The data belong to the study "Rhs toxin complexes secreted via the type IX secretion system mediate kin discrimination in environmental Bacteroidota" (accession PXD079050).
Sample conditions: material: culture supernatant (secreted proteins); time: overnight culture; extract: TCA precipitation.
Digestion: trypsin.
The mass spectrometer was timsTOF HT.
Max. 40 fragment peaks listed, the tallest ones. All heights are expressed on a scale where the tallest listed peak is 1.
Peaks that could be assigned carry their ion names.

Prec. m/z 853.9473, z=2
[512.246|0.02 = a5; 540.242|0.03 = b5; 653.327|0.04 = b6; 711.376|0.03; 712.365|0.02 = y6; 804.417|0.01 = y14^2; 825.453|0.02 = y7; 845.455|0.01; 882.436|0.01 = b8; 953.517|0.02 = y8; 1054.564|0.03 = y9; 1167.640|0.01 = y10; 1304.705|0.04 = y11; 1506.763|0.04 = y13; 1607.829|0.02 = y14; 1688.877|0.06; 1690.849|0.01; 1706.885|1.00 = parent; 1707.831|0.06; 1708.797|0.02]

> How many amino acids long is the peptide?
15 residues.

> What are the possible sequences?
  VTSDHLTQLGLTEHR 99%

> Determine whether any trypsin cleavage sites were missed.
It has none.

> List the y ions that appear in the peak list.
y6, y7, y8, y9, y10, y11, y13 and y14.

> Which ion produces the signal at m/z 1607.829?
What appears at m/z 1607.829 is y14, namely the last 14 residues (TSDHLTQLGLTEHR), charge 1+.